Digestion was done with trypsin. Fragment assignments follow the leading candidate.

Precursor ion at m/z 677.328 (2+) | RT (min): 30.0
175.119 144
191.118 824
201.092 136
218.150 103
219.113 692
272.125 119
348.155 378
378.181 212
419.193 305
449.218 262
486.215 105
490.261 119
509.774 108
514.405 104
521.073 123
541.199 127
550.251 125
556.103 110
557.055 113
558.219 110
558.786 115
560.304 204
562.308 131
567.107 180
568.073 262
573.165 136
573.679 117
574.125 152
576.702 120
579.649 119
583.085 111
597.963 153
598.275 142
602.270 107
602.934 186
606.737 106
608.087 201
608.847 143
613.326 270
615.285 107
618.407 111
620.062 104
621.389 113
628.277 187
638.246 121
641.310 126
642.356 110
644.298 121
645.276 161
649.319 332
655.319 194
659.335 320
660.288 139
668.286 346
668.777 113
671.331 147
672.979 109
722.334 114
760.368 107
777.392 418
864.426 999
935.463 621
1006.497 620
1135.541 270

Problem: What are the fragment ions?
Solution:
* 191.12 = a2
* 218.15 = y2
* 219.11 = b2
* 272.13 = EAA internal
* 348.16 = b3
* 378.18 = y3
* 419.19 = b4
* 449.22 = y4
* 760.37 = y7-NH3
* 777.39 = y7
* 864.43 = y8
* 935.46 = y9
* 1006.50 = y10
* 1135.54 = y11

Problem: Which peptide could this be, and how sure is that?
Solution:
- AFEAASQSLAC[+57.0215]AK (0.99)

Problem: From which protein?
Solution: PLU-1 family protein (TGME49_253750, S8F7G4), residues 4289 to 4301.

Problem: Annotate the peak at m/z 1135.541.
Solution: m/z: 1135.541 | Ion: y11 | Description: the last 11 residues (EAASQSLACAK), charge 1+